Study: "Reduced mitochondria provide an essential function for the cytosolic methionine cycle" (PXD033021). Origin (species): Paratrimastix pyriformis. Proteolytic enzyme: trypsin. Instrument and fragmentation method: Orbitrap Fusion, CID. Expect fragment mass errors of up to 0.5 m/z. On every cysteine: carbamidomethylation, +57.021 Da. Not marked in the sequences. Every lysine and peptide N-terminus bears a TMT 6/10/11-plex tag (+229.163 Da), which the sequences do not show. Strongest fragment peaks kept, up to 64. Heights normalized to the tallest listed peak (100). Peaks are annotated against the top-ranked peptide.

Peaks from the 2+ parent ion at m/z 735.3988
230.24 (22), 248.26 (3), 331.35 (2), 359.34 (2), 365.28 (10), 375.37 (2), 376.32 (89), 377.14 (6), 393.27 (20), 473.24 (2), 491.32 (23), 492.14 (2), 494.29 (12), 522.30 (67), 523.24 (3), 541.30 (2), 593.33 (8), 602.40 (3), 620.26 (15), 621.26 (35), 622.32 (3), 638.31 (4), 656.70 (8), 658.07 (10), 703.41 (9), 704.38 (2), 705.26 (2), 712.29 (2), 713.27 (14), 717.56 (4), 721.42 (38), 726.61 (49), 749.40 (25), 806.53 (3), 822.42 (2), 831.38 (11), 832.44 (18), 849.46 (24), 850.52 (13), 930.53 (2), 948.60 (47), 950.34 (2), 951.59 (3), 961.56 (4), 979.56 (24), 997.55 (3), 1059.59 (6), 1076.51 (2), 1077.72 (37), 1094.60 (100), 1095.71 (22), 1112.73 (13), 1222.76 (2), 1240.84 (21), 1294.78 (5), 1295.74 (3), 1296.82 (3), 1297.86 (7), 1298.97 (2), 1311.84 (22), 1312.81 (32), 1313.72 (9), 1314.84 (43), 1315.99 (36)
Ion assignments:
y1	376.32
y2	491.32
y3	620.26
y4	721.42
y5	849.46
y6	948.60
y7	1077.72
b1	393.27
b2	522.30
b3	621.26
b4	749.40
b5	850.52
b6	979.56
b7	1094.60
y1-NH3	359.34
y3-H2O	602.40
y4-H2O	703.41
y5-H2O	831.38
y6-H2O	930.53
y7-H2O	1059.59
b6-H2O	961.56
b7-H2O	1076.51
a1	365.28
a2	494.29
a3	593.33
a6	951.59
b5-H2O or y5-NH3	832.44
p-H2O++	726.61
y1 isotope	377.14
y2 isotope	492.14
b2 isotope	523.24
b3 isotope	622.32
b7 isotope	1095.71
Peptide candidates:
#1 YEVQTEDK | 0.99
Modifications: only the fixed ones | Calculated monoisotopic mass: 1468.7815 Da | Precursor error: +1.0 ppm | Matched intensity: 72% | Source protein: Vault protein inter-alpha-trypsin domain (PAPYR_5583, A0ABQ8ULP1) | Position in protein: 77-84 | Neutral mass: 1468.783 Da